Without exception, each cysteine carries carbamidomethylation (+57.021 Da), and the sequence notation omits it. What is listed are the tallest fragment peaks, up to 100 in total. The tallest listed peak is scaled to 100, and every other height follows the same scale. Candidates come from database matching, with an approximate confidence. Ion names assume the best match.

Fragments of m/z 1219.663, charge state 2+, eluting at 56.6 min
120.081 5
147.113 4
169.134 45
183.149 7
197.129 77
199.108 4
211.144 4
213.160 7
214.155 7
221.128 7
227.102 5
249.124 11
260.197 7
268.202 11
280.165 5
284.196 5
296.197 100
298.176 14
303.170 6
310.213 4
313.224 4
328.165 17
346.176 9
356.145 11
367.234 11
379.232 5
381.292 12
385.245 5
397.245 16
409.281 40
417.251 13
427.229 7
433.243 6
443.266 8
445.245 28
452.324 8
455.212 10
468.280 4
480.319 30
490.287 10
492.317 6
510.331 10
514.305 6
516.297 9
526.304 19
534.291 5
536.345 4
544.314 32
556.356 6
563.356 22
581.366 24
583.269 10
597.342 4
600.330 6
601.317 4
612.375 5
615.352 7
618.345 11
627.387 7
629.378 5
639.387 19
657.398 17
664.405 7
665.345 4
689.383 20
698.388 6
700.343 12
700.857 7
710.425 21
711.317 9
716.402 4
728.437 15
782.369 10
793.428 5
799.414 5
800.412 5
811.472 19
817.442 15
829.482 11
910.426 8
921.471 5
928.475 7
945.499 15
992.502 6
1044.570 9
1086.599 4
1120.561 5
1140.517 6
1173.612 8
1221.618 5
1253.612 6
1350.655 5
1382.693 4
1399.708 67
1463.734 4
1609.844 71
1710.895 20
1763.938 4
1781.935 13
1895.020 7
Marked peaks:
  120.081 imm(F)
  147.113 y1
  169.134 internal PV-CO
  183.149 internal PI-CO
  197.129 internal PV
  199.108 internal TP
  211.144 internal PI
  213.160 internal VL
  221.128 a2
  227.102 internal PE
  249.124 b2
  260.197 y2
  280.165 internal TPV-H2O
  284.196 internal VLA
  296.197 internal PVV
  298.176 internal TPV
  328.165 b3-H2O
  346.176 b3
  356.145 internal PEE
  385.245 internal VLAT
  397.245 internal TPVV
  409.281 internal PVVL
  417.251 a4
  427.229 internal VQQA
  445.245 b4
  455.212 internal PEEV
  480.319 internal PVVLA
  490.287 y4
  526.304 b5-H2O
  544.314 b5
  581.366 internal PVVLAT
  583.269 internal PEEVQ
  600.330 y5-H2O
  601.317 y5-NH3
  618.345 y5
  639.387 b6-H2O
  657.398 b6
  689.383 y6
  710.425 b7-H2O
  728.437 b7
  800.412 y7-NH3
  811.472 b8-H2O
  817.442 y7
  829.482 b8
  928.475 y8-NH3
  945.499 y8
  1044.570 y9
  1086.599 y20-H2O^2
  1173.612 y10
  1382.693 y12-NH3
  1399.708 y12
  1609.844 y14
  1710.895 y15
  1781.935 y16
  1895.020 y17
ID: FTPVVLATPIPEEVQQAQTEIK
Posterior probability: 99%
Could also be: n/a
Mods: none | Molecular formula: C111H180N26O35 | Monoisotopic mass: 2437.3104 Da | Intensity explained: 76% | Organism: Saccharomyces cerevisiae | Measured neutral mass: 2437.311 Da | Residues the ladder does not order: F1-T2, P9-I10, P11-E12, T19-E20

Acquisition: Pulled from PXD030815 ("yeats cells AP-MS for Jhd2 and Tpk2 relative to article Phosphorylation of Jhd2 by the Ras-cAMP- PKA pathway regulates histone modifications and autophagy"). The sample derives from Saccharomyces cerevisiae. Sample details: material: affinity-purified protein complexes from cell lysate; medium: YPD rich medium; time: grown to OD600 1.0; extract: anti-FLAG or IgG bead affinity purification, on-bead trypsin digest. Enzymatic digestion was performed using trypsin. Note that the data were acquired on Q Exactive HF with HCD fragmentation.